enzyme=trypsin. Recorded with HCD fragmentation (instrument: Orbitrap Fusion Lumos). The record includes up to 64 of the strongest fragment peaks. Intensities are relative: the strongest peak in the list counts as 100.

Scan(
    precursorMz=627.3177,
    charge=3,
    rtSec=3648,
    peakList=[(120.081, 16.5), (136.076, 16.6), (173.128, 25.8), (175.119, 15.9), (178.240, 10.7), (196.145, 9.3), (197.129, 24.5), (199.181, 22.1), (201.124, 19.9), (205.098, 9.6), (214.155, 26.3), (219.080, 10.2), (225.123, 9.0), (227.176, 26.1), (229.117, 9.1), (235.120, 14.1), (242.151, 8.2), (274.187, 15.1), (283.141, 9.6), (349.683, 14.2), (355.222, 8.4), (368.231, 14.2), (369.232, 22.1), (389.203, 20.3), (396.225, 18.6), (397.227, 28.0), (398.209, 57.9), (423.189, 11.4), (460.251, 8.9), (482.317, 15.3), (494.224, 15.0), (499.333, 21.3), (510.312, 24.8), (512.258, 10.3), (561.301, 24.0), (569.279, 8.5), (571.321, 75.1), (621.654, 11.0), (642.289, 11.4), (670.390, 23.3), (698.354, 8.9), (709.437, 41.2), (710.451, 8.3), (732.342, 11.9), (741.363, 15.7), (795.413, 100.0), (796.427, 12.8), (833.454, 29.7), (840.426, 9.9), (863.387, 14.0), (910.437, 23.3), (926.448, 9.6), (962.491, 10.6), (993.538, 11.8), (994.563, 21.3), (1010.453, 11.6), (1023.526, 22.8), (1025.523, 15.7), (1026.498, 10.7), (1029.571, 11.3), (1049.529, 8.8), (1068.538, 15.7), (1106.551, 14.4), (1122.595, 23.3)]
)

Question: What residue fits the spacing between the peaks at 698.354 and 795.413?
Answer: With a residue mass of 97.053, proline (P) matches the gap of 97.059.

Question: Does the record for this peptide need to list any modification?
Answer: Yes. Modification list: cyclisation to pyroglutamate on the N-terminus and oxidation on M6.

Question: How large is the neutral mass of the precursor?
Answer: By the relation M = (m/z − 1.00728) × 3, M is 1878.931 Da.

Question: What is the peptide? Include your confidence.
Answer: (pyro)-QIESAM(ox)VVLDPHTGEVR
Match confidence: 90%
Runners-up: none found

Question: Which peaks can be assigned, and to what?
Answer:
mz,ion
795.41,y7+
398.21,y7++
197.13,a2+
561.30,y5+
910.44,y8+
1122.60,y10+
1023.53,y9+
389.20,y7-H2O++
175.12,y1+
274.19,y2+
494.22,b5-H2O+
349.68,y6++
423.19,b4-H2O+
512.26,y9++
225.12,b2+
698.35,y6+
460.25,y4+
Likely interfering peptide: FGSEYVPEGLR (2+), giving b2+ 205.10, y5+ 571.32, y6+ 670.39, y7+ 833.45, y8+ 962.49, y9+ 1049.53, y10+ 1106.55